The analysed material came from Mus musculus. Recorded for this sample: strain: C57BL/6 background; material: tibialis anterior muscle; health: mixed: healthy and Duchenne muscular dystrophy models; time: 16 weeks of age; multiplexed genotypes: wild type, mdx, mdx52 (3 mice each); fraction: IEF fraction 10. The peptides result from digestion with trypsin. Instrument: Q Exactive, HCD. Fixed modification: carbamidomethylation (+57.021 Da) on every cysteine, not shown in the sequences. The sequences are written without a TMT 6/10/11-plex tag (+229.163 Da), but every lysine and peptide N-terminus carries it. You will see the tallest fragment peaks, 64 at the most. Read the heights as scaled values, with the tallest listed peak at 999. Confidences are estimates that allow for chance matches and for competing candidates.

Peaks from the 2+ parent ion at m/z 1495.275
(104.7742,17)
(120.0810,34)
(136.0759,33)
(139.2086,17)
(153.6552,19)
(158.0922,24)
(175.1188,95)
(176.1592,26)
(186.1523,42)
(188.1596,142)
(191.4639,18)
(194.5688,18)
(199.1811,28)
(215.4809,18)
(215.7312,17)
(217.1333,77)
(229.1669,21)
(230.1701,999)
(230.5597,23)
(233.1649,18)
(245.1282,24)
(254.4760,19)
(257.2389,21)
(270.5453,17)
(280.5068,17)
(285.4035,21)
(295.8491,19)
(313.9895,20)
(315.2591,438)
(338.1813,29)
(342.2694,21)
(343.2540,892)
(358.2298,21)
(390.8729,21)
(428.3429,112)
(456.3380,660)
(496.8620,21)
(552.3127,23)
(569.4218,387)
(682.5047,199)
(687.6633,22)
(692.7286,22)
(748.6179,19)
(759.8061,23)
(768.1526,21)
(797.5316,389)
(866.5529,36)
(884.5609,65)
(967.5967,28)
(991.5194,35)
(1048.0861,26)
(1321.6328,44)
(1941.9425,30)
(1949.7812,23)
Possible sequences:
#1 LILLDSTPFFLDSNEM(ox)ENILTYR | 90%
Elemental formula: C133[13C]4H214N29[15N]O42S
Matched intensity: 85%
Backbone bonds with an ion: 9 of 22
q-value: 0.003
Taxon: Mus musculus
Fragment assignments: intact tag = 230.17, b1 = 343.25, b2 = 456.34, a1 = 315.26, b5 = 797.53, b3 = 569.42, b4 = 682.50, a2 = 428.34, y1 = 175.12, internal PF-CO = 217.13, b6 = 884.56, y11-CH4SO = 1321.63, b6-H2O = 866.55, y8-CH4SO = 991.52, imm. F = 120.08, imm. Y = 136.08, y2 = 338.18, b7-H2O = 967.60, y1-NH3 = 158.09, internal PF = 245.13, y4 = 552.31